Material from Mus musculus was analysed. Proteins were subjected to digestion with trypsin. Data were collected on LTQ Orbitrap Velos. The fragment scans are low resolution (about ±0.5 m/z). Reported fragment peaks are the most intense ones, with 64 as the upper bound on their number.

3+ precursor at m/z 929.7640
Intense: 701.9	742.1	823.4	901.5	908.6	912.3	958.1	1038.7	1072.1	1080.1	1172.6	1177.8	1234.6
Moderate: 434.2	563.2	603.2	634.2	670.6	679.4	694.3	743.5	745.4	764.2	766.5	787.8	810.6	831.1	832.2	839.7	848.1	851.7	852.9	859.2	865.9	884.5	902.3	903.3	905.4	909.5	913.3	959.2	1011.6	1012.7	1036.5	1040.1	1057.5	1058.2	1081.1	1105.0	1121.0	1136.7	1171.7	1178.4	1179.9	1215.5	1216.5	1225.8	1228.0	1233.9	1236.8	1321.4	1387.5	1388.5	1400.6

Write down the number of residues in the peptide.
Number of residues: 25.

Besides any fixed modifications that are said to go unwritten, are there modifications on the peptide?
Reportable modification: yes; oxidation on M18 and propionamide on C24.

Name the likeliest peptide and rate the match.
{"SSAAQAIHPGYGFLSENM(+15.99)EFAELC(+71.04)K": "confident, 99%"}

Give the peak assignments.
434.2 y3, 563.2 y4, 634.2 y5, 694.3 y11(2+), 766.5 b8, 852.9 y14(2+), 865.9 b17(2+), 1011.6 y17(2+), 1057.5 y8, 1080.1 y18(2+), 1136.7 y19(2+), 1171.7 y9, 1177.8 b22(2+), 1321.4 b24(2+), 1387.5 y11, 1400.6 b14

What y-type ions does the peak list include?
y3, y4, y5, y8, y9, y11, y14, y17, y18 and y19.

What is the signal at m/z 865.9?
The peak at m/z 865.9 is b17(2+): the first 17 residues (SSAAQAIHPGYGFLSEN), charge 2+.

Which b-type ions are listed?
b8, b14, b17, b22 and b24.

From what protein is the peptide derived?
Methylcrotonoyl-CoA carboxylase subunit alpha, mitochondrial (Mccc1, Q99MR8), residues 115 to 139.